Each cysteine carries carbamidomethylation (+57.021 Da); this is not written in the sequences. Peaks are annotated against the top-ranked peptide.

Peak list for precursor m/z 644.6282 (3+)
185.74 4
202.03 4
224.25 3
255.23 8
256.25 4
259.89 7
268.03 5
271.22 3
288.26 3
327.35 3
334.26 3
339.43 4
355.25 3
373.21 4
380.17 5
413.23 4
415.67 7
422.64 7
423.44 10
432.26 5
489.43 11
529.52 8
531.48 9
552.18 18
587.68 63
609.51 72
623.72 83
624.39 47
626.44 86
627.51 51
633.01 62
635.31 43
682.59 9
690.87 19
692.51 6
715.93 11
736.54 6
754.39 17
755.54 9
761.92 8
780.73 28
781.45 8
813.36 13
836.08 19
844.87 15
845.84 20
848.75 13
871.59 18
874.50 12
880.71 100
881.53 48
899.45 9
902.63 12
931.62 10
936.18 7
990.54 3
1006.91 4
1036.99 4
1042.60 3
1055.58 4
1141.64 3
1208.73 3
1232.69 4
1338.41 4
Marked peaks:
423.44: y3+ +YIK
552.18: y4+ +E
334.26: y5++ +D
754.39: y6+ +S
715.93: y11++
780.73: y12++ +E
844.87: y13++ +E
880.71: y14++ +A
587.68: y14+++
373.21: b4+
633.01: b11++
690.87: b12++ +D
874.50: y7-NH3+
836.08: y13-H2O++
871.59: y14-H2O++
355.25: b4-H2O+
624.39: b11-H2O++
What it could be:
  ATAEEM[Oxidation]TKYHSDEYIK | very strong
Formula: C83H126N20O31S
Calculated mass: 1930.8619 Da
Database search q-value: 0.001
Protein: Histone deacetylase 2 (HDAC2, Q92769)
Residues: 60-75
Taxon: Homo sapiens

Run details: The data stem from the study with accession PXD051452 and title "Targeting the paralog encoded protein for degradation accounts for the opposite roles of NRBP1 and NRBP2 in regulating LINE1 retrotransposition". The sample comes from Homo sapiens. CHAPS lysis, anti-NRBP1/2 or IgG immunoprecipitation on Protein G Dynabeads, 4–12% Bis-Tris gel, in-gel trypsin digestion; nanoLC C18 on LTQ Orbitrap XL (TOP5) or Orbitrap Elite (TOP25), data-dependent acquisition. Sample details: strain: MCF-7; material: cells; extract: immunoprecipitate, in-gel trypsin digest. Enzymatic digestion was performed using trypsin. Fragment tolerance: 0.5 m/z.